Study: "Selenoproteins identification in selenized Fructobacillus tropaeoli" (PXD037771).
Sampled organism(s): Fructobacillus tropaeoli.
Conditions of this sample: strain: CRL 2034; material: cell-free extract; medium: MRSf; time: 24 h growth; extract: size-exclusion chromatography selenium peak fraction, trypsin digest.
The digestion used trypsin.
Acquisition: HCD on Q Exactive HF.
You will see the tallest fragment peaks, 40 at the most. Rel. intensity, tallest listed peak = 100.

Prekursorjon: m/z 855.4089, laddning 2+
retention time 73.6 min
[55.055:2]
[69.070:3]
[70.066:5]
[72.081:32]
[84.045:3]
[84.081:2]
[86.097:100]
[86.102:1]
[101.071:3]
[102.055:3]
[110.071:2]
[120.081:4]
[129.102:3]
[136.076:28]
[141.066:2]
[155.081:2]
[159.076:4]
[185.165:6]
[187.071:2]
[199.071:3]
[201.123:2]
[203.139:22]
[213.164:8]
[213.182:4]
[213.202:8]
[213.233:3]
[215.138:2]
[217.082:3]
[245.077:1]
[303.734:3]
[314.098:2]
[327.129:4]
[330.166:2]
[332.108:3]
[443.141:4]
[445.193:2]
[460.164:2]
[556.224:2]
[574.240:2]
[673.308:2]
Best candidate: EDSELVDSAADYLVIA (prob. 0.70)
Precursor neutral mass: 1708.803 Da
Peaks accounted for:
[55.055:2] "?"
[69.070:3] "?"
[70.066:5] "?"
[72.081:32] "imm V"
[84.045:3] "imm E-H2O"
[84.081:2] "?"
[86.097:100] "imm L/I"
[86.102:1] "?"
[101.071:3] "?"
[102.055:3] "a1"
[110.071:2] "?"
[120.081:4] "?"
[129.102:3] "?"
[136.076:28] "imm Y"
[141.066:2] "int(SA-H2O)"
[155.081:2] "?"
[159.076:4] "int(SA)"
[185.165:6] "?"
[187.071:2] "int(AD)"
[199.071:3] "?"
[201.123:2] "?"
[203.139:22] "y2"
[213.164:8] "?"
[213.182:4] "?"
[213.202:8] "?"
[213.233:3] "?"
[215.138:2] "?"
[217.082:3] "a2"
[245.077:1] "b2"
[303.734:3] "?"
[314.098:2] "b3-H2O"
[327.129:4] "?"
[330.166:2] "int(SEL)"
[332.108:3] "b3"
[443.141:4] "b4-H2O"
[445.193:2] "int(DSEL)"
[460.164:2] "?"
[556.224:2] "b5-H2O"
[574.240:2] "b5"
[673.308:2] "b6"